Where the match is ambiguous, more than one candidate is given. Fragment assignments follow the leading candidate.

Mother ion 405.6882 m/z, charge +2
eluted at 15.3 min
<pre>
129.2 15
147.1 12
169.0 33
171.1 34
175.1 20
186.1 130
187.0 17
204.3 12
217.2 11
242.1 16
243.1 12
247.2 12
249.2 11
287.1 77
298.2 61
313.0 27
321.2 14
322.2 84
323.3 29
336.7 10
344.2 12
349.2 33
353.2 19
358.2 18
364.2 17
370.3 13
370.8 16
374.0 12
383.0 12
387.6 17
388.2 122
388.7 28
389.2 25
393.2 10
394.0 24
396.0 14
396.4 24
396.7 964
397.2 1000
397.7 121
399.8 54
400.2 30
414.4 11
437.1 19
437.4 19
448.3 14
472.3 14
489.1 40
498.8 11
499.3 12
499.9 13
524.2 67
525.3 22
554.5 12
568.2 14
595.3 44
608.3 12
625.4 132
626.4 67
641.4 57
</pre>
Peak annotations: 175.1 -> y1, 322.2 -> y2, 524.2 -> y4, 625.4 -> y5, 186.1 -> b2, 287.1 -> b3, 489.1 -> b5, 169.0 -> b2-NH3, 396.7 -> precursor-H2O++, 525.3 -> y4 isotope, 626.4 -> y5 isotope
Candidates, best first:
  ANTSDFR, probability 99%
Chemical formula: C33H51N11O13 | Calculated mass: 809.3668 Da | Precursor error: -6.1 ppm | Backbone bonds with an ion: 4 of 6 | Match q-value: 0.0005 | Order taken from the database: A1-N2, S4-D5

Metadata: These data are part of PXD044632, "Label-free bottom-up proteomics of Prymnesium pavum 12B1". The sample originates from Prymnesium parvum. Experimental condition: strain: 12B1; material: lyophilized cell pellet; extract: tryptic peptides (urea/SDS lysate). Proteins were subjected to digestion with trypsin. Setup: Orbitrap Fusion, CID. Low-resolution MS/MS; allow 0.5 m/z on fragment masses.